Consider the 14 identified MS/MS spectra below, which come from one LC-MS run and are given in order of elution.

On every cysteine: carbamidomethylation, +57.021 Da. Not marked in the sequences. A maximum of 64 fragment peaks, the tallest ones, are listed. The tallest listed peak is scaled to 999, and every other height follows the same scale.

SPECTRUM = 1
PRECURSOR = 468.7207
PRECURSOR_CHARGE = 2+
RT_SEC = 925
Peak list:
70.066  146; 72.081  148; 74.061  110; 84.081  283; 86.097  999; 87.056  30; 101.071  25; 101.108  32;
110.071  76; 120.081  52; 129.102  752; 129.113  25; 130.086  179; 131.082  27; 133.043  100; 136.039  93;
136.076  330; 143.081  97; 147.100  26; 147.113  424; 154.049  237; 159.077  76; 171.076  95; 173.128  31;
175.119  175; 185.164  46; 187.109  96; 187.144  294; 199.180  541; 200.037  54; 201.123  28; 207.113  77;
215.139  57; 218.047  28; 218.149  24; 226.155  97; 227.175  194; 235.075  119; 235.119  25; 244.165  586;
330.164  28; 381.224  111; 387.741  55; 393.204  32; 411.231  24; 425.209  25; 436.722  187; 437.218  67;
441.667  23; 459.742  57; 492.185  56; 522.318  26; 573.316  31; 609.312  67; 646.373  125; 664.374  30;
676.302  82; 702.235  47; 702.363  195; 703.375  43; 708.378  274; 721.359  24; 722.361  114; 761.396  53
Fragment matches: 70.066 [P immonium] | 72.081 [V immonium] | 74.061 [T immonium] | 84.081 [K-NH3 immonium] | 101.108 [K immonium] | 129.102 [y1-H2O] | 130.086 [y1-NH3] | 147.113 [y1] | 171.076 [b2-CH4SO] | 226.155 [y2-H2O] | 235.075 [b2] | 244.165 [y2] | 330.164 [internal ETV] | 393.204 [y7-CH4SO 2+] | 425.209 [y7 2+] | 436.722 [prec-CH4SO 2+] | 573.316 [y5] | 702.363 [y6]
Leading candidate: SM(+15.99)EETVPK
P(correct): 99%
Explained intensity: 40%
Stretches of unproven order: E4-V6

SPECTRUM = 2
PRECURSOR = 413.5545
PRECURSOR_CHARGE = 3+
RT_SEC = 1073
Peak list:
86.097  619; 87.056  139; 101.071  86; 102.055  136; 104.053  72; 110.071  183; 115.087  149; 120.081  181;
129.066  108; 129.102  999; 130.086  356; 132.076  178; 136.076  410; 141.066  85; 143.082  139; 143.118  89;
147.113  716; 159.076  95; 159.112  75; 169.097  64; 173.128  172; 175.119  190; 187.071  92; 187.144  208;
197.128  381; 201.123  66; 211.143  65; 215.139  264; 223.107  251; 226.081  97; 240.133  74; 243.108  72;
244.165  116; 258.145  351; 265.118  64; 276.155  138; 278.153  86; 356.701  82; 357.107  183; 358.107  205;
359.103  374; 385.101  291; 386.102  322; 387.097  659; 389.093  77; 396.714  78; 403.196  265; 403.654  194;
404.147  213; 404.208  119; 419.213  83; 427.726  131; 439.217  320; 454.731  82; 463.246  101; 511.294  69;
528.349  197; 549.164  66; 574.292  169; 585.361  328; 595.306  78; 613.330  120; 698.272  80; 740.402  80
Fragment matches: 86.097 [L/I immonium] | 87.056 [N immonium] | 102.055 [a1] | 110.071 [H immonium] | 129.102 [y1-H2O] | 130.086 [y1-NH3] | 147.113 [y1] | 215.139 [a2] | 243.108 [internal ANG] | 419.213 [y8-NH3 2+] | 427.726 [y8 2+] | 454.731 [y9-NH3 2+] | 463.246 [y9 2+] | 511.294 [y4] | 740.402 [y7]
Leading candidate: ELAANGTAHNIK
P(correct): 90%
Explained intensity: 32%
Stretches of unproven order: E1-A3, G6-A8, H9-I11

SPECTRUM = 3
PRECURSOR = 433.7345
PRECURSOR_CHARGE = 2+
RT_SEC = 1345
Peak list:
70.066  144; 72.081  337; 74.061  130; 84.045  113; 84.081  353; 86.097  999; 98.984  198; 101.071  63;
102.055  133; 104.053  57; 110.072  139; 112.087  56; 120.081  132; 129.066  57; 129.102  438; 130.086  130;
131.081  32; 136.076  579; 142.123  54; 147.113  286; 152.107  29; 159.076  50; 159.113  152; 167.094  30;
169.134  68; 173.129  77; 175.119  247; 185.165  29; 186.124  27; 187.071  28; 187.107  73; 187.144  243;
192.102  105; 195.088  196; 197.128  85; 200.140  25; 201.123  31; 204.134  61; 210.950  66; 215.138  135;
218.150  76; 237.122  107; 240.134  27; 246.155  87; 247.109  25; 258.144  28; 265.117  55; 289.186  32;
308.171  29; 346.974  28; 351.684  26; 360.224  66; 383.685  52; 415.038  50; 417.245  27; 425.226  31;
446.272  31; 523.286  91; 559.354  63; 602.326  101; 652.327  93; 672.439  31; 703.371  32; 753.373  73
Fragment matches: 74.061 [T immonium] | 84.045 [E-H2O immonium] | 84.081 [K-NH3 immonium] | 86.097 [L/I immonium] | 102.055 [E immonium] | 129.102 [y1-H2O] | 130.086 [y1-NH3] | 136.076 [Y immonium] | 147.113 [y1] | 187.144 [a2] | 197.128 [b2-H2O] | 200.140 [y2-H2O] | 201.123 [y2-NH3] | 215.138 [b2] | 218.150 [y2] | 289.186 [y3] | 360.224 [y4] | 425.226 [prec-NH3 2+] | 523.286 [y5] | 652.327 [y6] | 753.373 [y7]
Leading candidate: LTEYAAAK
P(correct): 99%
Explained intensity: 56%
Stretches of unproven order: none

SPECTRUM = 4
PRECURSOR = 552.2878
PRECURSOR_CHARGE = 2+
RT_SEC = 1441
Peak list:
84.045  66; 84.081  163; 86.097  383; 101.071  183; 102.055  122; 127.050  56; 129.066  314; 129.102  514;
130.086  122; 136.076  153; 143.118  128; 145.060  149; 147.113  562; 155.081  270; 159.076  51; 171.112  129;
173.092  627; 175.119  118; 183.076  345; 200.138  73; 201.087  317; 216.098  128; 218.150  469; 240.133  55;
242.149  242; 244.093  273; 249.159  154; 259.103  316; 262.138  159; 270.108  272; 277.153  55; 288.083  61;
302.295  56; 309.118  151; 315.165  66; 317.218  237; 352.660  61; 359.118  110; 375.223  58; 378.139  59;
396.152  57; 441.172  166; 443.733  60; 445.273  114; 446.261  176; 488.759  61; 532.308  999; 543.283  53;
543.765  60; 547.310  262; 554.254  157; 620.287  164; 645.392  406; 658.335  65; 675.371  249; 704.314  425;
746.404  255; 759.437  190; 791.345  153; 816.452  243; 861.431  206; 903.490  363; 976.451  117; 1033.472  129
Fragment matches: 84.045 [E-H2O immonium] | 84.081 [K-NH3 immonium] | 86.097 [L/I immonium] | 101.071 [Q immonium] | 102.055 [a1] | 127.050 [internal SG-H2O] | 129.102 [y1-H2O] | 130.086 [y1-NH3] | 143.118 [internal VA-CO] | 145.060 [internal SG] | 147.113 [y1] | 159.076 [internal AS] | 171.112 [internal VA] | 173.092 [a2] | 183.076 [b2-H2O] | 200.138 [y2-H2O] | 201.087 [b2] | 216.098 [internal SQ] | 218.150 [y2] | 259.103 [internal SGN] | 270.108 [b3-H2O] | 315.165 [internal NIS] | 317.218 [y3] | 441.172 [b5-H2O] | 443.733 [y9-NH3 2+] | 445.273 [y4] | 532.308 [y5] | 543.283 [prec-H2O 2+] | 554.254 [b6-H2O] | 645.392 [y6] | 759.437 [y7] | 816.452 [y8] | 903.490 [y9]
Leading candidate: EASGNISQVAK
P(correct): 99%
Explained intensity: 64%
Stretches of unproven order: E1-A2

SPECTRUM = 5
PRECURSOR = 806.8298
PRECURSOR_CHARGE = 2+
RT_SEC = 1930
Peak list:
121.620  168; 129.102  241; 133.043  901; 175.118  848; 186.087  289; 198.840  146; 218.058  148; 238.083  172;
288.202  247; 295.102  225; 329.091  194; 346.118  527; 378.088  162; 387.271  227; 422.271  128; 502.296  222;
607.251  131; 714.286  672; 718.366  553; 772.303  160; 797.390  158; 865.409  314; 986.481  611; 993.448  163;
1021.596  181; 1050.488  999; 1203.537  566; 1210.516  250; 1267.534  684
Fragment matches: 133.043 [C(cam) immonium] | 175.118 [y1] | 186.087 [b2] | 218.058 [internal CG] | 288.202 [y2] | 329.091 [b3-NH3] | 346.118 [b3] | 378.088 [internal CGC] | 387.271 [y3] | 502.296 [y4] | 714.286 [y12 2+] | 718.366 [y6] | 865.409 [y7] | 986.481 [y9-CH4SO] | 1050.488 [y9] | 1203.537 [y11-CH4SO] | 1210.516 [y10] | 1267.534 [y11]
Leading candidate: ANCGCGQM(+15.99)TDDVIR
P(correct): 99%
Explained intensity: 82%
Stretches of unproven order: A1-N2, G6-Q7, T9-D10

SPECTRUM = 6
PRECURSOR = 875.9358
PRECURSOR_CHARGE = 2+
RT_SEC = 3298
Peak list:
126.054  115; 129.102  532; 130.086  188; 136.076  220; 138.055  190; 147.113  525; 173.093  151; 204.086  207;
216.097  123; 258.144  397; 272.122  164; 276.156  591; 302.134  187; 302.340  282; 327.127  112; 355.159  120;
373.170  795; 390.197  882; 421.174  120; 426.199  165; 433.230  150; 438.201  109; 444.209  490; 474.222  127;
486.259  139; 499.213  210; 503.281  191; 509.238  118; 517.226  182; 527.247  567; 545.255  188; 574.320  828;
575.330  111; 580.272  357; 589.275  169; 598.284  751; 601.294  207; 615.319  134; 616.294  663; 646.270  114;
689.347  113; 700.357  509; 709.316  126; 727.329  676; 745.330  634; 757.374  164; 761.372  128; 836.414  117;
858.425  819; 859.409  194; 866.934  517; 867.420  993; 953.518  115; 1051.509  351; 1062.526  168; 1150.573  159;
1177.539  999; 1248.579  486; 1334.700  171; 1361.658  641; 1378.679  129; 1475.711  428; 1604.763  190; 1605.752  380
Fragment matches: 129.102 [y1-H2O] | 130.086 [y1-NH3] | 147.113 [y1] | 216.097 [internal GTG] | 258.144 [y2-H2O] | 276.156 [y2] | 373.170 [y3-NH3] | 390.197 [y3] | 421.174 [internal TGFD] | 486.259 [y4-NH3] | 503.281 [y4] | 574.320 [y5] | 580.272 [b11-H2O 2+] | 589.275 [b11 2+] | 601.294 [b5] | 616.294 [b12-NH3 2+] | 689.347 [y6] | 700.357 [b6] | 757.374 [b7] | 836.414 [y7] | 858.425 [b8] | 866.934 [prec-H2O 2+] | 867.420 [prec-NH3 2+] | 1051.509 [y10] | 1062.526 [b10] | 1150.573 [y11] | 1177.539 [b11] | 1248.579 [b12] | 1361.658 [b13] | 1475.711 [b14] | 1604.763 [b15]
Leading candidate: VRESEVGTGFDALNEK
P(correct): 99%
Explained intensity: 63%
Stretches of unproven order: V1-E5

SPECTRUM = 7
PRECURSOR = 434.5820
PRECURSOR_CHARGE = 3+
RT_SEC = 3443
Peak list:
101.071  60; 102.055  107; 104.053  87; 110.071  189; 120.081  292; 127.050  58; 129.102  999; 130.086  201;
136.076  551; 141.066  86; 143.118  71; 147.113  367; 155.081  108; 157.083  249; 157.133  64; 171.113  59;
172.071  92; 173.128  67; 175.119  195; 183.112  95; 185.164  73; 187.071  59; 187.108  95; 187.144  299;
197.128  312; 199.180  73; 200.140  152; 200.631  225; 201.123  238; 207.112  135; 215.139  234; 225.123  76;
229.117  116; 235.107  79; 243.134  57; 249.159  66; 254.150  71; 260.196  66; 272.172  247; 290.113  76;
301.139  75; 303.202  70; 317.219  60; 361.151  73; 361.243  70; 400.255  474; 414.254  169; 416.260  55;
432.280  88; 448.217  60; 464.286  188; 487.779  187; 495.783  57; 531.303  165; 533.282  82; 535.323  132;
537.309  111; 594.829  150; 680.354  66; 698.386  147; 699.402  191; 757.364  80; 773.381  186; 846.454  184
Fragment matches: 102.055 [E immonium] | 129.102 [y1-H2O] | 130.086 [y1-NH3] | 147.113 [y1] | 201.123 [a2] | 229.117 [b2] | 260.196 [y2] | 361.243 [y3] | 432.280 [y4] | 487.779 [y9 2+] | 537.309 [y10 2+] | 594.829 [y11 2+] | 757.364 [b7] | 846.454 [y8]
Leading candidate: LDVKDGELATIK
P(correct): 99%
Explained intensity: 30%
Stretches of unproven order: D5-E7

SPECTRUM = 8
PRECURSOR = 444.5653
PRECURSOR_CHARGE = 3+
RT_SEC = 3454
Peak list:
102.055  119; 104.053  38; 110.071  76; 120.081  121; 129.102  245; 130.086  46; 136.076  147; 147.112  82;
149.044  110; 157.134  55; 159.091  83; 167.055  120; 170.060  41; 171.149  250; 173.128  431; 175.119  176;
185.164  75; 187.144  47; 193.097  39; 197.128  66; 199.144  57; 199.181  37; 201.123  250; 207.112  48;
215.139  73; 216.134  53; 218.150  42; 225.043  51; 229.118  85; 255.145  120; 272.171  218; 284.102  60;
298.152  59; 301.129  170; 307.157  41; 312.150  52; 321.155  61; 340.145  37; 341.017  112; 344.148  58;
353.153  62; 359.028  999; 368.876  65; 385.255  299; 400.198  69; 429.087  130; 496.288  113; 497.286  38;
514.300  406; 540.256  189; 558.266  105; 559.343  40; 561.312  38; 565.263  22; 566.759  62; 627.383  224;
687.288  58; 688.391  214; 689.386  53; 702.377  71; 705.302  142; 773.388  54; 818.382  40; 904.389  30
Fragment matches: 102.055 [E immonium] | 104.053 [M immonium] | 110.071 [H immonium] | 136.076 [Y immonium] | 175.119 [y1] | 255.145 [y2-NH3] | 272.171 [y2] | 301.129 [b2] | 344.148 [b6-H2O 2+] | 353.153 [b6 2+] | 385.255 [y3] | 400.198 [b3] | 496.288 [y4-H2O] | 514.300 [y4] | 540.256 [b5-H2O] | 558.266 [b5] | 627.383 [y5] | 687.288 [b6-H2O] | 705.302 [b6] | 818.382 [b7]
Leading candidate: YHVGTM(+15.99)IEIPR
P(correct): 99%
Explained intensity: 37%
Stretches of unproven order: Y1-H2, G4-T5

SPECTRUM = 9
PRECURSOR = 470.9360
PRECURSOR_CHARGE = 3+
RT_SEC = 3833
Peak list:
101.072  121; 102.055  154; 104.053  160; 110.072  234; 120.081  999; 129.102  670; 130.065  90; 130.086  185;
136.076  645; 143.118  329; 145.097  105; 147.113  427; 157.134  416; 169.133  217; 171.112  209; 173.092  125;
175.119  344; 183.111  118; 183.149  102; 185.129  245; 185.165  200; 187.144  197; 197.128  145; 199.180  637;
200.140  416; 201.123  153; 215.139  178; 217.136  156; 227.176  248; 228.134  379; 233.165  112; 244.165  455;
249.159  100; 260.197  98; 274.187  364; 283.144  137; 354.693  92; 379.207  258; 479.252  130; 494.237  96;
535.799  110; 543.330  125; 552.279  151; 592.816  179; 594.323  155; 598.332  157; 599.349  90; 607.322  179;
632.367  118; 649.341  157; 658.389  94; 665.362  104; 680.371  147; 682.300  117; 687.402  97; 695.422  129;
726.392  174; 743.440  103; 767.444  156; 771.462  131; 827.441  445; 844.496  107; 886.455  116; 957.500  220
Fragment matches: 129.102 [y1-H2O] | 130.086 [y1-NH3] | 147.113 [y1] | 199.180 [a2] | 227.176 [b2] | 244.165 [y2] | 479.252 [y9 2+] | 535.799 [y10 2+] | 543.330 [y5] | 592.816 [y11 2+] | 886.455 [y8] | 957.500 [y9]
Leading candidate: LLNLADDIGKNPK
P(correct): 99%
Explained intensity: 25%
Stretches of unproven order: D6-I8, G9-N11

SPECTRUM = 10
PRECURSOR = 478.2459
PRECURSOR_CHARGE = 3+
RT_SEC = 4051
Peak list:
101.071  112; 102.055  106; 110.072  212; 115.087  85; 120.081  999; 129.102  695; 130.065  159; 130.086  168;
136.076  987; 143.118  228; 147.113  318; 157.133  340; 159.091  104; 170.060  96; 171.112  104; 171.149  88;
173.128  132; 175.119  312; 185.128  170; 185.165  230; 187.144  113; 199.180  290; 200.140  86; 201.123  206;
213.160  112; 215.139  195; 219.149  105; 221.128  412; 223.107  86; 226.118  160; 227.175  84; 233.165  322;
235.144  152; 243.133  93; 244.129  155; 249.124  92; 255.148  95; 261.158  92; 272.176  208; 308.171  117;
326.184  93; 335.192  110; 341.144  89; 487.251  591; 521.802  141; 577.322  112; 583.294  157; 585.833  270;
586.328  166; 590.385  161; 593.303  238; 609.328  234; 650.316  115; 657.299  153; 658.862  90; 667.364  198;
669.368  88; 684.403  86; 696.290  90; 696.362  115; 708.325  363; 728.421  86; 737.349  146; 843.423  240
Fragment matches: 101.071 [Q immonium] | 110.072 [H immonium] | 120.081 [F immonium] | 129.102 [y1-H2O] | 130.086 [y1-NH3] | 136.076 [Y immonium] | 143.118 [a2] | 147.113 [y1] | 171.112 [b2] | 244.129 [y4 2+] | 308.171 [b3] | 341.144 [internal PQD] | 487.251 [y4] | 583.294 [b5] | 650.316 [y5] | 737.349 [y6]
Leading candidate: GLHFQISYPQDK
P(correct): 99%
Explained intensity: 40%
Stretches of unproven order: G1-L2, F4-Q5, P9-D11

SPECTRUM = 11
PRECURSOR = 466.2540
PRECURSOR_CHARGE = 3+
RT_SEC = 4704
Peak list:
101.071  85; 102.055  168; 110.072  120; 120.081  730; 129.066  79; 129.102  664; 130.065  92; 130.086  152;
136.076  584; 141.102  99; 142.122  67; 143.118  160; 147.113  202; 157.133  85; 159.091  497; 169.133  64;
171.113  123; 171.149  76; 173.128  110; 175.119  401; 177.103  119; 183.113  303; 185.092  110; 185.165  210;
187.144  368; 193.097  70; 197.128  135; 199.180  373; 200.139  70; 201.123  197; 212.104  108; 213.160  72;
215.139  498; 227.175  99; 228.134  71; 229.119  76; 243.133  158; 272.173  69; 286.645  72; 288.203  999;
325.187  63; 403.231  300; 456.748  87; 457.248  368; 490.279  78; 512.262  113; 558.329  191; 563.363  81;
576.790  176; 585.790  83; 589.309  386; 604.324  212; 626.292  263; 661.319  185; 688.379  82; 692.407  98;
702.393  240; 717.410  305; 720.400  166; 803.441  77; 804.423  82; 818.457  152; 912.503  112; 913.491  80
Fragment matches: 102.055 [E immonium] | 120.081 [F immonium] | 136.076 [Y immonium] | 175.119 [y1] | 199.180 [a2] | 200.139 [y3-NH3 2+] | 227.175 [b2] | 456.748 [y7 2+] | 512.262 [y8-H2O 2+] | 563.363 [y4] | 576.790 [y9-H2O 2+] | 585.790 [y9 2+] | 692.407 [y5] | 912.503 [y7]
Leading candidate: LLEEGYEFLKR
P(correct): 98%
Explained intensity: 25%
Stretches of unproven order: G5-Y6, F8-K10

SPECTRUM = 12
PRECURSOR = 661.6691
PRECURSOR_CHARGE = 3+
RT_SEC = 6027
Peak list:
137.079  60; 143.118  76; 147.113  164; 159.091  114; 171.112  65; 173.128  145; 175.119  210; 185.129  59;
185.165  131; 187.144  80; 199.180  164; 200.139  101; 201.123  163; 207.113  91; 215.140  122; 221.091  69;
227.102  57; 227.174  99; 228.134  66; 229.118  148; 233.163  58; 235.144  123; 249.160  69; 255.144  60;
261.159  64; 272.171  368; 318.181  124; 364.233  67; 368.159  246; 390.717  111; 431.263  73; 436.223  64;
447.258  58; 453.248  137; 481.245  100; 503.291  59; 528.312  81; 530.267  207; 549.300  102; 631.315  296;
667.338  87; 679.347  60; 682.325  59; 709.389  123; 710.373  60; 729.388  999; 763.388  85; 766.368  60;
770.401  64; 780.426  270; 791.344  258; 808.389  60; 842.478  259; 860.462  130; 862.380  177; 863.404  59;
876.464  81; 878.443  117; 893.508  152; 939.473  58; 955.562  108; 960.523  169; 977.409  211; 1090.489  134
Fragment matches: 175.119 [y1] | 255.144 [y2-NH3] | 272.171 [y2] | 530.267 [y5] | 631.315 [y6] | 709.389 [b7] | 780.426 [b8] | 791.344 [y7] | 862.380 [y8] | 893.508 [b9] | 977.409 [y9] | 1090.489 [y10]
Leading candidate: LPEIAANAILDACTGSNPR
P(correct): 99%
Explained intensity: 29%
Stretches of unproven order: L1-N7, G15-N17
Probably mixed in: YGFLLPESQIR, 2+, precursor 661.86. Ions: 221.091 [b2] | 368.159 [b3] | 481.245 [b4] | 503.291 [y4] | 729.388 [y6] | 955.562 [y8]

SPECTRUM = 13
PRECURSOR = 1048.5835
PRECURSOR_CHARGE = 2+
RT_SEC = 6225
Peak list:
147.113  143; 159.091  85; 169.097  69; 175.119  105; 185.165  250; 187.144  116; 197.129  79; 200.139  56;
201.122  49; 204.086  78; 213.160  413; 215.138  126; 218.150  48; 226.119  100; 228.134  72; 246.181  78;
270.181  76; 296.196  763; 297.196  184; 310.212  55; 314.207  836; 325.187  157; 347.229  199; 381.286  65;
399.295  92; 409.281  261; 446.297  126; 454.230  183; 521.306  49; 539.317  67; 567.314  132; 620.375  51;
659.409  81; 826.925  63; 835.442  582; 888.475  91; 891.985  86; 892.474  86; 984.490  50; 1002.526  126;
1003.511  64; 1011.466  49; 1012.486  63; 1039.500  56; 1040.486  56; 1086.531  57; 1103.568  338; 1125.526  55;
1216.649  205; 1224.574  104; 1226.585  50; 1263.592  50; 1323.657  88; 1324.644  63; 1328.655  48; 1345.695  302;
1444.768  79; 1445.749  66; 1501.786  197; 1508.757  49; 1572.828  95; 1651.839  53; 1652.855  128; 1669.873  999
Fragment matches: 147.113 [y1] | 169.097 [internal PA] | 185.165 [a2] | 187.144 [internal IT-CO] | 197.129 [internal IT-H2O] | 201.122 [internal VT] | 213.160 [b2] | 215.138 [internal IT] | 226.119 [internal PAG] | 228.134 [internal AGV] | 246.181 [y2] | 296.196 [b3-H2O] | 314.207 [b3] | 325.187 [internal PAGV] | 347.229 [y3] | 409.281 [b4-H2O] | 446.297 [y4] | 454.230 [internal PAGVE] | 567.314 [internal PAGVEI] | 659.409 [y6] | 826.925 [y16-NH3 2+] | 835.442 [y16 2+] | 888.475 [y8] | 891.985 [y17 2+] | 1002.526 [y9] | 1103.568 [y10] | 1216.649 [y11] | 1345.695 [y12] | 1444.768 [y13] | 1501.786 [y14] | 1572.828 [y15] | 1652.855 [y16-NH3] | 1669.873 [y16]
Leading candidate: VITLPAGVEITNNDNVVTVK
P(correct): 99%
Explained intensity: 78%
Stretches of unproven order: V1-I2, N13-D14, N15-V16

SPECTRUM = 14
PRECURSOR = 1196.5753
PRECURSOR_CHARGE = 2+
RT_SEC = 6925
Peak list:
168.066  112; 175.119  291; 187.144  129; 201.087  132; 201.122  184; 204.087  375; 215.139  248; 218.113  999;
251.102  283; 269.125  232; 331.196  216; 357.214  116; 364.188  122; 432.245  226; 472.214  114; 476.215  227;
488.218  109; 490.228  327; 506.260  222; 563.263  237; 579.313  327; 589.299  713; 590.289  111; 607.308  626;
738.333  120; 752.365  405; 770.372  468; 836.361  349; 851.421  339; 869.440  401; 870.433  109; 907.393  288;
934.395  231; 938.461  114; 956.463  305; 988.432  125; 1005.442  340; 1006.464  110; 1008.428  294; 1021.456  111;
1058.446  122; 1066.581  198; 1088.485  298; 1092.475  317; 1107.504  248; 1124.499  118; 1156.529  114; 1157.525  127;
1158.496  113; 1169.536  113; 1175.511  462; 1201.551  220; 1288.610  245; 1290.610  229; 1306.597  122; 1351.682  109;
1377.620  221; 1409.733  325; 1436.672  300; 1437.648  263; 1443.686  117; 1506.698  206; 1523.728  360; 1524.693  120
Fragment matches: 187.144 [internal TL-CO] | 201.087 [y2-NH3] | 201.122 [internal LS] | 215.139 [internal TL] | 218.113 [y2] | 251.102 [b2] | 331.196 [y3] | 357.214 [internal LSGV] | 364.188 [b3] | 432.245 [y4] | 490.228 [b5-H2O] | 579.313 [a6] | 589.299 [b6-H2O] | 607.308 [b6] | 752.365 [b7-H2O] | 770.372 [b7] | 851.421 [b8-H2O] | 869.440 [b8] | 938.461 [b9-H2O] | 956.463 [b9] | 1436.672 [y14] | 1443.686 [b14] | 1506.698 [y15-NH3] | 1523.728 [y15]
Leading candidate: SYLSGVYVSPDGAFNFANATLAQ
P(correct): 90%
Explained intensity: 48%
Stretches of unproven order: S1-Y2, S4-V6, P10-F14, N15-A19, A22-Q23

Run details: Digestion enzyme: trypsin.